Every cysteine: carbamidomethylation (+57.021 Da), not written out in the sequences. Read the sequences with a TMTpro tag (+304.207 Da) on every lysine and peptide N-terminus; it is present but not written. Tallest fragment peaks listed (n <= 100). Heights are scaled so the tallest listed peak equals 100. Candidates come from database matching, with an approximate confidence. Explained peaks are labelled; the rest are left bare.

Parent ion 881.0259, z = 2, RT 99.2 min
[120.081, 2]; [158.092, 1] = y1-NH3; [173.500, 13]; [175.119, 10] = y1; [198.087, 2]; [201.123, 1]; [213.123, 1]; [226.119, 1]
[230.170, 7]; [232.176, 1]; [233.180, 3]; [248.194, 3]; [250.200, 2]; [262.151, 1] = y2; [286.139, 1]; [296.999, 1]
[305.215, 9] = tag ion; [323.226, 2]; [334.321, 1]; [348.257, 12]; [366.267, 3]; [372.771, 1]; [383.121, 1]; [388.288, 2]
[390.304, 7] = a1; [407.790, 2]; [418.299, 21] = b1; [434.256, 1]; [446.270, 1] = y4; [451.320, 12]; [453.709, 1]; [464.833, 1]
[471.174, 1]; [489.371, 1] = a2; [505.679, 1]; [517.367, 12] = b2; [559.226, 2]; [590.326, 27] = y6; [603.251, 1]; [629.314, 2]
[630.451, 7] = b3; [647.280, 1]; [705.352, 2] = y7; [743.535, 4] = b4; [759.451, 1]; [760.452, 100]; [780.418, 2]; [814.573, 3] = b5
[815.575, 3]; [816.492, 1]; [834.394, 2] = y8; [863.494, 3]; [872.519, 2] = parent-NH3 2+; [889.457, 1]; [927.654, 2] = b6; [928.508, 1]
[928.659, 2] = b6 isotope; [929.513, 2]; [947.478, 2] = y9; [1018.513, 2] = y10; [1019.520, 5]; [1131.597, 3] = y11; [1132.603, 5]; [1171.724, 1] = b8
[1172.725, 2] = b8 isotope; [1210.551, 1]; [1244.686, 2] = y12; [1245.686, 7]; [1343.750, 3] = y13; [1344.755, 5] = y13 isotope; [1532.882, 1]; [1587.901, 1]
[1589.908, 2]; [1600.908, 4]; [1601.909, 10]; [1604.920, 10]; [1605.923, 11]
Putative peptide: LVLLALEDGSALSR
Estimated probability: 0.99
Modified residues: only the fixed ones
Precursor mass error: +0.2 ppm
Matched intensity: 34%
Bond coverage: 11 of 13
Precursor neutral mass: 1760.037 Da

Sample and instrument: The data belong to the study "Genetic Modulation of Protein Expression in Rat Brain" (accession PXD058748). The specimen is from Rattus norvegicus. enzyme=trypsin. Fragmentation: HCD; instrument: Orbitrap Fusion.